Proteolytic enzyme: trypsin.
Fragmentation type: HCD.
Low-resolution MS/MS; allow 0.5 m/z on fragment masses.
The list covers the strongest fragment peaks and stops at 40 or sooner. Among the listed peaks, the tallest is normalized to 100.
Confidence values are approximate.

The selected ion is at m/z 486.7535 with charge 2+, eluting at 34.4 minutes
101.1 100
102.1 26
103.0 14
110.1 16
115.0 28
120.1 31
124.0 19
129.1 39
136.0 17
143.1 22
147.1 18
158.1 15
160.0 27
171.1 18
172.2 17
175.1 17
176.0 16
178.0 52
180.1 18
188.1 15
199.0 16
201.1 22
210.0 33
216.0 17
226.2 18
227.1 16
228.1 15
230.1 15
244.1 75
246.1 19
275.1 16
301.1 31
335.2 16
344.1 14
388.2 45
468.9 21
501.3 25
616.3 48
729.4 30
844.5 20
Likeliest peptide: AD(cam)IDISGPK
Confidence: weak
Other contenders: (cam)-ADIDISGPK, very weak
Fragment annotation for the leading candidate: 129.1 y1-H2O, 147.1 y1, 216.0 a2, 226.2 y2-H2O or b2-H2O, 244.1 b2 or y2, 301.1 y3, 388.2 y4, 501.3 y5, 616.3 y6, 729.4 y7